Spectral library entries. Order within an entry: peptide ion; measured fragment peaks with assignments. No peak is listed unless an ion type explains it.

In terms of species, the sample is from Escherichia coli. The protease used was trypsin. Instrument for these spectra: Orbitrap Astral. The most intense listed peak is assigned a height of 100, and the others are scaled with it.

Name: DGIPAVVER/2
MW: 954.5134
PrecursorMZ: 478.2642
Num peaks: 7
169.097 13 int PA
258.144 14 a3
335.697 58 y6^2
403.229 8 y3
502.297 13 y4
573.333 19 y5
670.387 100 y6
Chance of being right: 99%

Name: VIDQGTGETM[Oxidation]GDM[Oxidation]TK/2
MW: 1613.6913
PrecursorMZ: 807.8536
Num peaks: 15
185.164 100 a2
213.159 39 b2
244.092 39 int DQ
328.186 25 b3
567.242 15 y5
751.330 18 y7-CH4SO
815.325 19 y7
937.395 18 y9-CH4SO
1001.393 39 y9
1038.439 18 y10-CH4SO
1095.461 34 y11-CH4SO
1102.438 16 y10
1159.460 49 y11
1287.517 15 y12
1402.537 16 y13
Chance of being right: 99%

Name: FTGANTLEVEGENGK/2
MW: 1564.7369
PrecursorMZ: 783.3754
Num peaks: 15
120.081 49 Imm-F
221.128 100 a2
231.112 25 b2-H2O
249.123 28 b2
288.134 45 b3-H2O
306.145 44 b3
344.155 23 int TGAN
504.240 65 y5
615.271 21 y6-H2O
633.284 41 y6
732.351 57 y7
861.393 67 y8
974.477 53 y9
1189.567 30 y11
1317.634 38 y13
Chance of being right: 99%